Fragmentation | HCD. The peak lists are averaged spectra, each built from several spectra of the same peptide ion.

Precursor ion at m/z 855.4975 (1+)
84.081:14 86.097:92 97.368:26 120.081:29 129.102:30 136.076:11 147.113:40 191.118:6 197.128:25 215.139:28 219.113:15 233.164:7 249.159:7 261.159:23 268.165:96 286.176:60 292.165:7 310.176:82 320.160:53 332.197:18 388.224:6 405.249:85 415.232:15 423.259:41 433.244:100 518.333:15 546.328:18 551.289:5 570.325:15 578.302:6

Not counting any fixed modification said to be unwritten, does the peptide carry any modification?
No reportable modification.

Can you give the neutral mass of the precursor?
Applying (m/z − 1.00728) × 1 yields 854.490 Da.

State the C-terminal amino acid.
Lysine, written K.

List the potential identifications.
ITAFIYK - 99%

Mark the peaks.
433.244 is b4; 86.097 is imm(L/I); 405.249 is y3-H2O; 310.176 is y2; 286.176 is b3; 320.160 is internal-TAF; 423.259 is y3; 147.113 is y1; 129.102 is y1-H2O; 120.081 is imm(F); 215.139 is b2; 261.159 is internal-FI; 546.328 is b5; 332.197 is internal-AFI; 415.232 is b4-H2O; 570.325 is y4; 518.333 is a5; 219.113 is internal-AF; 84.081 is imm(K-NH3); 136.076 is imm(Y); 233.164 is internal-FI-CO; 292.165 is y2-H2O; 191.118 is internal-AF-CO

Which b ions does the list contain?
b2, b3, b4 and b5.